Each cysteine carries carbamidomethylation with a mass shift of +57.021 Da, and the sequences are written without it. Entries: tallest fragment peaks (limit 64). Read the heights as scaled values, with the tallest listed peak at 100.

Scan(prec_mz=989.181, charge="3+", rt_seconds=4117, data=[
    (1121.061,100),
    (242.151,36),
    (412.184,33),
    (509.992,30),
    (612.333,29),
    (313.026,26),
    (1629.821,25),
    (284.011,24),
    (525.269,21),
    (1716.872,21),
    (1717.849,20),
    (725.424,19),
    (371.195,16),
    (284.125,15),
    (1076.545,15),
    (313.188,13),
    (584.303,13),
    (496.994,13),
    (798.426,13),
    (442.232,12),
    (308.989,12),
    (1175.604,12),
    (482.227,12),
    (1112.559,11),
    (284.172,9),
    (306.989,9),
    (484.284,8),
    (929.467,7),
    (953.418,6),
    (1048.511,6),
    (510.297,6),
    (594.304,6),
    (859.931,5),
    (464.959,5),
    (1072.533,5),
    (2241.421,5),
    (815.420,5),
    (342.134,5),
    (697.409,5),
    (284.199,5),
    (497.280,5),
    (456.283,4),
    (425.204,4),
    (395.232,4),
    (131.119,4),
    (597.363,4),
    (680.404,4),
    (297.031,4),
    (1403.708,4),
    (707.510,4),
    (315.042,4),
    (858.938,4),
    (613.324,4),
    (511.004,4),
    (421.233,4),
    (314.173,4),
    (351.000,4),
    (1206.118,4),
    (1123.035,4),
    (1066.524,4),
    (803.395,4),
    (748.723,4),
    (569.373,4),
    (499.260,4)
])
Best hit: LQAELGIPGEQISPEDIVFMTIYHHK
Estimated probability: 99%
PTMs: none
Calculated monoisotopic mass: 2964.5055 Da
Backbone bonds with an ion: 17 of 25
Protein match: Isopentenyl-diphosphate delta-isomerase 2 (IDI2, Q9BXS1)
Location: 112-137
What each peak is:
242.151 → b_2
284.125 → internal PGE
284.172 → y_2
284.199 → internal LGI
313.188 → b_3
314.173 → internal AEL
342.134 → internal PED
371.195 → internal EQI
412.184 → internal PGEQ
421.233 → y_3
425.204 → b_4-NH3
442.232 → b_4
525.269 → internal PGEQI
584.303 → y_4
612.333 → b_6
725.424 → b_7
798.426 → y_6
815.420 → y_13++
858.938 → y_14++
929.467 → y_7
1072.533 → y_18++
1076.545 → y_8
1112.559 → y_19-NH3++
1121.061 → y_19++
1175.604 → y_9
1206.118 → y_21++
1403.708 → y_11
1629.821 → y_13
1716.872 → y_14

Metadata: Species sampled: Homo sapiens. Enzyme used for proteolysis: trypsin. The method of fragmentation was HCD.